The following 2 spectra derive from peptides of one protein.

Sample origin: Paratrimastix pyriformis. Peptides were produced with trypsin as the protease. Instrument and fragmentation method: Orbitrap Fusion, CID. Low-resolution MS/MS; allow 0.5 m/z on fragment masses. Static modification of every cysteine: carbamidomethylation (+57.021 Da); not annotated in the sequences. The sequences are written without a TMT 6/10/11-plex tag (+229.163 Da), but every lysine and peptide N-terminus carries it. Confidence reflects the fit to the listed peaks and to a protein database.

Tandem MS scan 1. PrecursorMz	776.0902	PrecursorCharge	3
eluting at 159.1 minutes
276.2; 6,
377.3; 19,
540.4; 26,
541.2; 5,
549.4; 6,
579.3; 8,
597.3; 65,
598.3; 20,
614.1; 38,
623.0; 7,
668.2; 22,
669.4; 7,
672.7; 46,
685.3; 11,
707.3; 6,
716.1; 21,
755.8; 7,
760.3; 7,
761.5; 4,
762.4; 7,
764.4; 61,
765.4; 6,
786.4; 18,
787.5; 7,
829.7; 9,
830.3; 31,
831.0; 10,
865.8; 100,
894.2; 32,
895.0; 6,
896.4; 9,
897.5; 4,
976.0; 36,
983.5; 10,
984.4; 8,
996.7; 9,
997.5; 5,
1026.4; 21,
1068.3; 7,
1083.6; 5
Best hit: TGPSITPITFVSDLAGYTTR
Conf.: near certain
Peaks accounted for: y2 = 276.2 | y3 = 377.3 | y4 = 540.4 | y4 13C = 541.2 | y5-H2O = 579.3 | y5 = 597.3 | y5 13C = 598.3 | b10-H2O 2+ = 614.1 | b10 2+ = 623.0 | y6 = 668.2 | y6 13C = 669.4 | b11 2+ = 672.7 | b5 = 685.3 | b12 2+ = 716.1 | b13-H2O 2+ or y7-NH3 = 764.4 | b6 = 786.4 | b6 13C = 787.5 | b14 2+ = 830.3 | b15 2+ = 865.8 | b16 2+ = 894.2 | y8 = 896.4 | y8 13C = 897.5 | b17 2+ = 976.0 | y9 = 983.5 | b8 = 996.7 | b8 13C = 997.5 | b18 2+ = 1026.4

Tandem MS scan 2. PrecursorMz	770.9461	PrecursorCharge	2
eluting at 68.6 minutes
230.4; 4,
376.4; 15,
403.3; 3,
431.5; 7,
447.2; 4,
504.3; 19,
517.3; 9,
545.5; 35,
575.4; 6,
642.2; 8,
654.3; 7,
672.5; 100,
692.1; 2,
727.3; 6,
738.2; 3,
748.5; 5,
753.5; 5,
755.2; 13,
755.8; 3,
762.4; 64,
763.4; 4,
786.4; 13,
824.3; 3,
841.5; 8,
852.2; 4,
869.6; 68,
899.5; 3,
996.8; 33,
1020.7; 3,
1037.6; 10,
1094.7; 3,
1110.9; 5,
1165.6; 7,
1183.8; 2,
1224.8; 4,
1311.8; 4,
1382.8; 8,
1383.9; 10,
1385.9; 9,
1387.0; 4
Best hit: SNNPLNPAGAK
Conf.: near certain
Peaks accounted for: y1 = 376.4 | a2 = 403.3 | b2 = 431.5 | y2 = 447.2 | y3 = 504.3 | a3 = 517.3 | b3 = 545.5 | y4 = 575.4 | b4 = 642.2 | y5 = 672.5 | b5 = 755.2 | precursor-H2O 2+ = 762.4 | y6 = 786.4 | a6 = 841.5 | b6 = 869.6 | y7 = 899.5 | y8 = 996.8 | b8-NH3 = 1020.7 | b8 = 1037.6 | b9 = 1094.7 | y9 = 1110.9 | b10 = 1165.6 | y10 = 1224.8

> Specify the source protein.
Outer membrane protein (PAPYR_5865, A0ABQ8UGU1).